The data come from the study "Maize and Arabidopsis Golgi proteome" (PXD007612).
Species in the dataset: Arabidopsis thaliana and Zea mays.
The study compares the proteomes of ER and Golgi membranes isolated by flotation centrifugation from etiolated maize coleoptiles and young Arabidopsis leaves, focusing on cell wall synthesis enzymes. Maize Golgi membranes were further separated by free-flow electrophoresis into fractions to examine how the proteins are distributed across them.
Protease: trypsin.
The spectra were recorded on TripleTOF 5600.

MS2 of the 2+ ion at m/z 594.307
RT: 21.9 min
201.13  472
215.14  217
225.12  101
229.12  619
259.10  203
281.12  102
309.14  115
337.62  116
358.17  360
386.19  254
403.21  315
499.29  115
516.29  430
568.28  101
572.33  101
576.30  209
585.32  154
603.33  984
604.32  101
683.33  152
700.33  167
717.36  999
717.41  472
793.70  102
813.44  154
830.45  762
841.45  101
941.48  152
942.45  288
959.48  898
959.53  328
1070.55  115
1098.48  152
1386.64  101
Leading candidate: VEEINSLNNR [very high]
Modifications: none; Elemental formula: C48H82N16O19; Calculated mass: 1186.5942 Da; Matched intensity: 74%; Cleavages seen: 6 of 9; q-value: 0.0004; Order not fixed by the main ion series: V1-E2, N8-R10
Assignments:
- 717.36: y6
- 603.33: y5
- 959.48: y8
- 830.45: y7
- 229.12: b2
- 201.13: a2
- 516.29: y4
- 358.17: b3
- 403.21: y3
- 942.45: y8-NH3
- 386.19: y3-NH3
- 259.10: int(EE)
- 700.33: y6-NH3
- 813.44: y7-NH3
- 585.32: p-H2O^2
- 941.48: y8-H2O
- 1070.55: y9-H2O
- 604.32: y5 M+1